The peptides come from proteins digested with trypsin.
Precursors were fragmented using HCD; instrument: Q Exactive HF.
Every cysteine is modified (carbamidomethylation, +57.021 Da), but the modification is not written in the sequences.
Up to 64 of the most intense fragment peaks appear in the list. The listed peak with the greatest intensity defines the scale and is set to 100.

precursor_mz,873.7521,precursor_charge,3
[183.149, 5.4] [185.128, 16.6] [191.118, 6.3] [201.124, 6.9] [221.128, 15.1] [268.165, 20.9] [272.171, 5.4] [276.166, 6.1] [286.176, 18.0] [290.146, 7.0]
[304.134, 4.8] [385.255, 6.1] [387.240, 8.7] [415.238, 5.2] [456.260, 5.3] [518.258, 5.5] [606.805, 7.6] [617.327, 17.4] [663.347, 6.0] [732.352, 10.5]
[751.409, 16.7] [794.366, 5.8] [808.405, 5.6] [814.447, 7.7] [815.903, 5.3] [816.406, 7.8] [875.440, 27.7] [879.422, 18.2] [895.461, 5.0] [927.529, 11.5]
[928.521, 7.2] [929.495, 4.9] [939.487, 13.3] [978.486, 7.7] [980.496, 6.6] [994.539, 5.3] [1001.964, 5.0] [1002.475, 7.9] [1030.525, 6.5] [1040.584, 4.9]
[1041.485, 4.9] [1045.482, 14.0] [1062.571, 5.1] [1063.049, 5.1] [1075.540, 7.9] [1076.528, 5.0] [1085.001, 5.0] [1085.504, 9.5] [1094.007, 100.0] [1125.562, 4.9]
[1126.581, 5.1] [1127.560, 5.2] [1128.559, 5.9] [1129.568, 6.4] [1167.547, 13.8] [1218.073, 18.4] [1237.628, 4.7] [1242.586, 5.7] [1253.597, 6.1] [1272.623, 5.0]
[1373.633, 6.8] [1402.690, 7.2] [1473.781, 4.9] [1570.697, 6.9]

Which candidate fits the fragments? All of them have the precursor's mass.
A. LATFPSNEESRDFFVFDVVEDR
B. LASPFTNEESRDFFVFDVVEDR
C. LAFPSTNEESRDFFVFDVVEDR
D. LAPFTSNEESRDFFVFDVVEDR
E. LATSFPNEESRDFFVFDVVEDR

LATFPSNEESRDFFVFDVVEDR, option A. Matching b and y ions: 17 for A, 13 for B, 13 for C, 14 for D and 15 for E.

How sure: confident
Fragment ions: 290.146 is y2; 518.258 is y4; 732.352 is y6; 879.422 is y7; 978.486 is y8; 1125.562 is y9; 1272.623 is y10; 815.903 is y13(2+); 1045.482 is y17(2+); 1094.007 is y18(2+); 1167.547 is y19(2+); 1218.073 is y20(2+); 1253.597 is y21(2+); 185.128 is b2; 286.176 is b3; 617.327 is b6; 1001.964 is b17(2+); 1085.001 is y18-H2O(2+); 1085.504 is y18-NH3(2+); 268.165 is b3-H2O; 415.238 is b4-H2O; 816.406 is y13(2+) isotope